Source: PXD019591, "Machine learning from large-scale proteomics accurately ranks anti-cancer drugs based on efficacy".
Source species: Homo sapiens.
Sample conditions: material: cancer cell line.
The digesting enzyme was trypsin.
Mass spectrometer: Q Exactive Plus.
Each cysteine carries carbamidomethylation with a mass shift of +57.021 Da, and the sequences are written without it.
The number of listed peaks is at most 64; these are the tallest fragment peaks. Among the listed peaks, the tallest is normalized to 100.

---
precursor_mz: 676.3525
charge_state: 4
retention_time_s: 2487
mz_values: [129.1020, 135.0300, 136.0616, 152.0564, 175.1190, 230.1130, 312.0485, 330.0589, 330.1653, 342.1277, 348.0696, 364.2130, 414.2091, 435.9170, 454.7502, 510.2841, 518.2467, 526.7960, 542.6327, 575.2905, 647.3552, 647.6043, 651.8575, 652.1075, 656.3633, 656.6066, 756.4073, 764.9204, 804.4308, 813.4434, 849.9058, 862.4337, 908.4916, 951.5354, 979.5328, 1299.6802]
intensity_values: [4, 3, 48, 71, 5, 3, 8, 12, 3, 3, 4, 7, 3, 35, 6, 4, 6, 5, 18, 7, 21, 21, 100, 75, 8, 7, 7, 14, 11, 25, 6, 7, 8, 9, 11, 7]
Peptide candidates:
1. EAGRPGVLQAPPGS[+79.9663]PRPLDRPEGLR (0.90)
PTMs: phosphorylation on S14
Formula: C113H189N38O37P
Monoisotopic mass: 2701.3813 Da
Precursor error: -0.2 ppm
Bonds covered: 7 of 24
Taxon: Homo sapiens
Neutral mass: 2701.381 Da
Order taken from the database: E1-R4, P5-Q9, P11-S14, P15-R16, P17-D19, R20-L24
Explained peaks:
| m/z | ion |
|---|---|
| 175.1190 | y1+ |
| 364.2130 | y6++ |
| 526.7960 | y9++ |
| 435.9170 | y11+++ |
| 862.4337 | y15++ |
| 575.2905 | y15+++ |
| 414.2091 | b4+ |
| 908.4916 | b9+ |
| 454.7502 | b9++ |
| 979.5328 | b10+ |
| 764.9204 | y14-H3PO4++ |
| 813.4434 | y15-H3PO4++ |
| 1299.6802 | b14-H3PO4+ |
| 230.1130 | a3+ |
| 951.5354 | a10+ |
| 651.8575 | prec-H3PO4++++ |
| 652.1075 | prec-H3PO4++++ M+1 |